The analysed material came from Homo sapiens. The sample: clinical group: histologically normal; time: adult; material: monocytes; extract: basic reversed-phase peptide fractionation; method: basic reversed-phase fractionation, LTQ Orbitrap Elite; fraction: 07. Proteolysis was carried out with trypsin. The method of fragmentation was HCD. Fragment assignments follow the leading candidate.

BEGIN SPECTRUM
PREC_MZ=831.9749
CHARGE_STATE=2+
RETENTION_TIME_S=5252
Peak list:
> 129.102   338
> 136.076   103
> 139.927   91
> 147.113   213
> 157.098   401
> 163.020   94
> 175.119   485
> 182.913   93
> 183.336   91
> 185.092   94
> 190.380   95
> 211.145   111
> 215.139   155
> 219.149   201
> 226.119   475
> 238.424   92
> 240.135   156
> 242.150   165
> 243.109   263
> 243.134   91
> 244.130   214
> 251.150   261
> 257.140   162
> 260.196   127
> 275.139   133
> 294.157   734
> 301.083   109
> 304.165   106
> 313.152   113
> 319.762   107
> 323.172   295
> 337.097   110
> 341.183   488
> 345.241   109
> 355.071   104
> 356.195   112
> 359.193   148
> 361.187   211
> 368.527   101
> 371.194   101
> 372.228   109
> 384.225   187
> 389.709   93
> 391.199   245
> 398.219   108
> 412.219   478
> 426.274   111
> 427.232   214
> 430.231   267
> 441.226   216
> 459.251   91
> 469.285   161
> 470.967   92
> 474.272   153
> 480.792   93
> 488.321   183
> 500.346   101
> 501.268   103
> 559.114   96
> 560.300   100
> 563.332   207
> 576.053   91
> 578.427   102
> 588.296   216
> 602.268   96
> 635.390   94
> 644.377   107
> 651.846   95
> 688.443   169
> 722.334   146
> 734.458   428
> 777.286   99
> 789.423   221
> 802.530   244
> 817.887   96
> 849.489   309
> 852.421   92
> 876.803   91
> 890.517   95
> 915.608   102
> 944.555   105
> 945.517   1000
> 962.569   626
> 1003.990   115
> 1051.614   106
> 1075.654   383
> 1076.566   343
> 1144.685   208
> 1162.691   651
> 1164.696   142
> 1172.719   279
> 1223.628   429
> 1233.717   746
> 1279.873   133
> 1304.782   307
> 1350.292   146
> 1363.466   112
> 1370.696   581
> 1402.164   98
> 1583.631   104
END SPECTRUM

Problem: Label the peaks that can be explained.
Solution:
175.119: y1
488.321: y4
635.390: y5
734.458: y6
849.489: y7
962.569: y8
1075.654: y9
1162.691: y10
1233.717: y11
157.098: b1
359.193: b3
430.231: b4
501.268: b5
588.296: b6
372.228: y3-NH3
944.555: y8-H2O
1144.685: y10-H2O
644.377: y12-NH3^2
240.135: b2-H2O
341.183: b3-H2O
412.219: b4-H2O
129.102: a1
226.119: int. TAA-H2O
244.130: int. TAA

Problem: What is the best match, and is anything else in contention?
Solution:
- (+43.01)-LTTAASLLDVFVLTR | very high, 99%

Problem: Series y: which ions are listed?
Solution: y1, y4, y5, y6, y7, y8, y9, y10 and y11.

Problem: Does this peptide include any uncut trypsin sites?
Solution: None present.